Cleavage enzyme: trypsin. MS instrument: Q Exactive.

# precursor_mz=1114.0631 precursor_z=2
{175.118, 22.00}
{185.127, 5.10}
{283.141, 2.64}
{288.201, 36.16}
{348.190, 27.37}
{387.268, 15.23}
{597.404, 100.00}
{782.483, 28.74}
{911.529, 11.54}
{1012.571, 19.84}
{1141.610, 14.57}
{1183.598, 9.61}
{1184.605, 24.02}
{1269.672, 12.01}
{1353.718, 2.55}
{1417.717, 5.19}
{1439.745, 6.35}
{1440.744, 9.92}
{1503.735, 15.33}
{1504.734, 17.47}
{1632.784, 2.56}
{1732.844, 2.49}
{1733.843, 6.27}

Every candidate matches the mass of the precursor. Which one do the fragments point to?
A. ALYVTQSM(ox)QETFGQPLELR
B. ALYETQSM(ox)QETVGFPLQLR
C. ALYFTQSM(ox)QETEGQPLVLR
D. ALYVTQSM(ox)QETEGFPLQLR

Answer: C

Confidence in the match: 99%
Fragment matches: y1 (175.118); y2 (288.201); y3 (387.268); y5 (597.404); y7 (782.483); y8 (911.529); y9 (1012.571); y10 (1141.610); y11 (1269.672); y13 (1503.735); y15 (1732.844); b2 (185.127); b3 (348.190); y13-CH4SO (1439.745); y13-CH4SO M+1 (1440.744); y13 M+1 (1504.734)